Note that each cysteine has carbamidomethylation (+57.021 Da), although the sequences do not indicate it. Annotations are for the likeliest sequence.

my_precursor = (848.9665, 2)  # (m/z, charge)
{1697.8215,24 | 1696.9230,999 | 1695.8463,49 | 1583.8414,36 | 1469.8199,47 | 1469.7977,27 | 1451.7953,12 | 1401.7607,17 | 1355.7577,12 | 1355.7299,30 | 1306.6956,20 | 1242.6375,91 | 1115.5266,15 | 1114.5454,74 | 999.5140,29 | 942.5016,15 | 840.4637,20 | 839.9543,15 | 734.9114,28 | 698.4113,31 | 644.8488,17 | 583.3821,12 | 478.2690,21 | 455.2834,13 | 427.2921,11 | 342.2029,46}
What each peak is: 478.27 = y_4 | 942.50 = y_8 | 999.51 = y_9 | 1114.55 = y_10 | 1242.64 = y_11 | 1355.73 = y_12 | 734.91 = y_13^2+ | 1583.84 = y_14 | 342.20 = b_3 | 455.28 = b_4 | 583.38 = b_5 | 698.41 = b_6 | 1306.70 = b_12 | 1451.80 = y_13-NH3 | 644.85 = b_12-H2O^2+ | 1401.76 = b_13-H2O | 427.29 = a_4 | 839.95 = prec-H2O^2+ | 840.46 = prec-NH3^2+ | 1696.92 = prec
Call: IDLLKN(+0.98)GSYTLSIMK
Estimated confidence: firm, 99%
Runners-up: -
Monoisotopic mass: 1695.9117 Da
Error: +4.0 ppm
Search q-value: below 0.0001
Organism: Chryseobacterium nematophagum
Order not shown by the fragments: S8-L11, I13-K15

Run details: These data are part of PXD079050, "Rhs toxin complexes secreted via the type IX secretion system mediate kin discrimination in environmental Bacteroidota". The origin of the sample is Chryseobacterium nematophagum. The sample: material: culture supernatant (secreted proteins); genotype: wild type; time: overnight culture; extract: TCA precipitation. Digestion enzyme: trypsin. Acquisition was done on timsTOF HT.